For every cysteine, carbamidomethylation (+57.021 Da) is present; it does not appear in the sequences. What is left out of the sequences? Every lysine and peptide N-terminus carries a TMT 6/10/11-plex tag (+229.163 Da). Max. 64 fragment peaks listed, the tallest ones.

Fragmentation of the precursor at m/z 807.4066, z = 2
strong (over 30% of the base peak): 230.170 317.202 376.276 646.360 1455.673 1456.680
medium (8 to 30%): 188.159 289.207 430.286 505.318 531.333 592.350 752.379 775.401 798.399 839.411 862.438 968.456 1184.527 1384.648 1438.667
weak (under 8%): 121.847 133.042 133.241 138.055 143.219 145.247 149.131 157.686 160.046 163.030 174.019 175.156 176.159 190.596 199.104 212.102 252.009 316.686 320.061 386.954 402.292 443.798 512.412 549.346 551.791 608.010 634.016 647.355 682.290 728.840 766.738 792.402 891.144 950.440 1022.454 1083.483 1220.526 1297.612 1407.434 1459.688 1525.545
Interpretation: SLTDESCSEK
Confidence in the match: firm, 99%
Modifications: only the fixed ones
Elemental formula: C60[13C]8H114N14[15N]2O26S
Monoisotopic mass: 1612.8020 Da
Share of listed intensity explained: 61%
Bond coverage: 9 of 9
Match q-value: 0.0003
Protein: Melanophilin (MLPH, Q9BV36)
Residues: 226-235
Taxon: Homo sapiens
Observed mass: 1612.799 Da
Identified fragments:
y1 376.276
y2 505.318
y3 592.350
y4 752.379
y5 839.411
y6 968.456
y7 1083.483
y8 1184.527
y9 1297.612
b1 317.202
b2 430.286
b3 531.333
b4 646.360
b5 775.401
b6 862.438
y6-18 950.440
b9-18 1220.526
a1 289.207
a2 402.292
p-18^2+ 798.399
imm. C(cam) 133.042
whole tag 230.170

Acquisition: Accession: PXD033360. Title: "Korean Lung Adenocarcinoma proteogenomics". The sample is from Homo sapiens. The sample: material: lung tissue; clinical group: never-smoker lung adenocarcinoma without EGFR or ALK alteration; extract: tryptic peptides, high-pH reversed-phase fraction, global proteome; fraction: 22. Protein cleavage by trypsin. MS/MS on Q Exactive, fragmentation by HCD.